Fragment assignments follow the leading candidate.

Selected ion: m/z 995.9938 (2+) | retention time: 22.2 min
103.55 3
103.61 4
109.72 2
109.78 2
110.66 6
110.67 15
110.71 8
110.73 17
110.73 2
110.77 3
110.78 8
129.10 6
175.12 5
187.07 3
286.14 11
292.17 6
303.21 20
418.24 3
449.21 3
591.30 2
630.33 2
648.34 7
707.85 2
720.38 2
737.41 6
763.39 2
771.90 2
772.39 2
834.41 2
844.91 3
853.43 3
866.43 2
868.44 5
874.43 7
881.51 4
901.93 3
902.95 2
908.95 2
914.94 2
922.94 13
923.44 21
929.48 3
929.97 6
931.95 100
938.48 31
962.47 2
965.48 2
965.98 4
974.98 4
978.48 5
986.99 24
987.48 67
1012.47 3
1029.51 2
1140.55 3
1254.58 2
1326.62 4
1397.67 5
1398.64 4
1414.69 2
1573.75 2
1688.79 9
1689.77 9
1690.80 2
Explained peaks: y2 303.21, y3 418.24, y5 737.41, y6 866.43, y7 1029.51, y10 1414.69, y10^2+ 707.85, y11^2+ 771.90, y12^2+ 853.43, y13^2+ 902.95, y14^2+ 938.48, b2 187.07, b3 286.14, b4 449.21, b6 648.34, b7 834.41, b8 962.47, b10 1254.58, b12 1573.75, b13 1688.79, b14^2+ 922.94, y1-H2O 129.10, y5-NH3 720.38, y8-NH3 1140.55, y9-NH3 1326.62, y10-NH3 1397.67, y11-NH3^2+ 763.39, y12-NH3^2+ 844.91, y14-H2O^2+ 929.48, y14-NH3^2+ 929.97, b6-H2O 630.33, parent-H2O^2+ 986.99, parent-NH3^2+ 987.48, internal YK 292.17, internal YRDR 591.30, b14^2+ iso1 923.44
Candidate: DAVYKAWQYEYRDRK
Chance of being right: 99%
Formula: C91H131N25O26; Precursor mass error: +1.7 ppm; Cleavages seen: 13 of 14; Protein match: Large ribosomal subunit protein bL20 (rplT, B2ULJ1); Residues: 37-51; Precursor neutral mass: 1989.973 Da; Order not fixed by the main ion series: Y11-R12

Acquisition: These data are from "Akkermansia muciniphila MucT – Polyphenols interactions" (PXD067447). Species of origin: Akkermansia muciniphila ATCC BAA-835. Conditions of this sample: strain: MucT (ATCC BAA-835); material: cells; medium: basal medium; treatment: vehicle control; time: 12 h. Protein digestion was performed with trypsin. The peptide ions were fragmented by HCD; the mass spectrometer was Orbitrap Exploris 480.